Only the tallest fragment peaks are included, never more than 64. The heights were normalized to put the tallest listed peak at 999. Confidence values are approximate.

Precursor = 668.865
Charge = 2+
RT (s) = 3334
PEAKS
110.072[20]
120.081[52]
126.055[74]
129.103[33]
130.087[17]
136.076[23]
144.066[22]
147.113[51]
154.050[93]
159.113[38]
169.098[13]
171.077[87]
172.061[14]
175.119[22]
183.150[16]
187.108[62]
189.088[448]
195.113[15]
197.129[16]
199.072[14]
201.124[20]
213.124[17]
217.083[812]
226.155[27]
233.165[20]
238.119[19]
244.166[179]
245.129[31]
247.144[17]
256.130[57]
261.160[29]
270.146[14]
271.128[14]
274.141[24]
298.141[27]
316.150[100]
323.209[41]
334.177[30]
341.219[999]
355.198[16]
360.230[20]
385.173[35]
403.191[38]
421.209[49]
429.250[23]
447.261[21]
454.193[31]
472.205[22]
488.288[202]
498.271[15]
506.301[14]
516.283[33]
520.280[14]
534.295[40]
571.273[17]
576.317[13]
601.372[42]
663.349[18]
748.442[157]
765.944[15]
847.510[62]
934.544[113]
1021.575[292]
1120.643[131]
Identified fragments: 147.113 (y1); 244.166 (y2); 341.219 (y3); 488.288 (y4); 601.372 (y5); 748.442 (y6); 847.510 (y7); 934.544 (y8); 1021.575 (y9); 1120.643 (y10); 217.083 (b2); 316.150 (b3); 129.103 (y1-H2O); 130.087 (y1-NH3); 226.155 (y2-H2O); 323.209 (y3-H2O); 199.072 (b2-H2O); 298.141 (b3-H2O); 385.173 (b4-H2O); 472.205 (b5-H2O); 571.273 (b6-H2O); 189.088 (a2); 159.113 (int. VS-CO); 169.098 (int. VS-H2O); 187.108 (int. VS); 195.113 (int. PP); 233.165 (int. FI-CO); 245.129 (int. FP); 247.144 (int. VF); 256.130 (int. VSS-H2O); 261.160 (int. FI); 274.141 (int. VSS); 334.177 (int. SVF); 360.230 (int. VFI); 421.209 (int. SSVF); 447.261 (int. SVFI); 120.081 (imm. F)
Top candidate: SEVSSVFIFPPK
ID confidence: near certain
Runners-up: none in contention
Modifications: none
Elemental formula: C64H97N13O18
Cleavages seen: 10 of 11
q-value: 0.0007
Precursor neutral mass: 1335.715 Da
Specificity: one end was not made by the enzyme

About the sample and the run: Taxonomy: Homo sapiens. Protein digestion was performed with trypsin. Precursors were fragmented using HCD; instrument: Q Exactive.